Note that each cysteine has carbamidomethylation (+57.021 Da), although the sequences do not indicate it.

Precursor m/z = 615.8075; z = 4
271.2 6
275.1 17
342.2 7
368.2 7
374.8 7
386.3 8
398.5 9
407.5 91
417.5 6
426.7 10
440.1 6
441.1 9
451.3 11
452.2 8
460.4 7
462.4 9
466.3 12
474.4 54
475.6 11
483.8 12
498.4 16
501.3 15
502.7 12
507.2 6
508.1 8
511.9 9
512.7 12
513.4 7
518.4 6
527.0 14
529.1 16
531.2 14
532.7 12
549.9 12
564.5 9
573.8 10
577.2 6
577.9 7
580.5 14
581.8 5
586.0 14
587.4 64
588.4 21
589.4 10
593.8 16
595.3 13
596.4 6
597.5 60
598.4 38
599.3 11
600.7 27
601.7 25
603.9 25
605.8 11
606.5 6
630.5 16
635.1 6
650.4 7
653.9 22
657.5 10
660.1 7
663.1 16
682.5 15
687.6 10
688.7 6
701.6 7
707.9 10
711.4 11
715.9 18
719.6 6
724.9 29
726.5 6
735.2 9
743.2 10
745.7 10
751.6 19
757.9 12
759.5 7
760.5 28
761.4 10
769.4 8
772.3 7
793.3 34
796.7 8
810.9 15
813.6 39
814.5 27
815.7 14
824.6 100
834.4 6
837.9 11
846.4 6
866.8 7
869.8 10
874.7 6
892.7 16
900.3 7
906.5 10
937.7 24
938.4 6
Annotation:
417.5 → y3 +ELR
474.4 → y4 +G
587.4 → y5 +I
813.6 → y7 +PE
407.5 → y7 2+
682.5 → y12 2+
724.9 → b13 2+
824.6 → b15 2+ +AQ
937.7 → b17 2+ +PE
271.2 → y2-NH3
760.5 → b14 2+ or b7-H2O
475.6 → y4 isotope
588.4 → y5 isotope
Putative peptide: EGDSLIYM[Oxidation]ATHITAQPEIGELR
Conf.: very likely, 90%
Not ruled out: none close
Modifications: oxidation on M8 | Chemical formula: C106H170N28O37S | Calculated monoisotopic mass: 2459.2002 Da | Explained intensity: 32% | Observed mass: 2459.201 Da | Order taken from the database: E1-T10, H11-T13, A14-Q15, P16-E17, E20-R22

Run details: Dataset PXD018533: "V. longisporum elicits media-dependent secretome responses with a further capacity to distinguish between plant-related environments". The sample originates from Verticillium longisporum. Experimental condition: strain: Vl43; material: culture supernatant (exoproteome); medium: simulated xylem medium; time: 4 days in test medium after 4 days pre-culture. The proteins underwent trypsin digestion. The instrument was LTQ Orbitrap Velos, and the fragmentation method was CID. Low-resolution MS/MS; allow 0.5 m/z on fragment masses.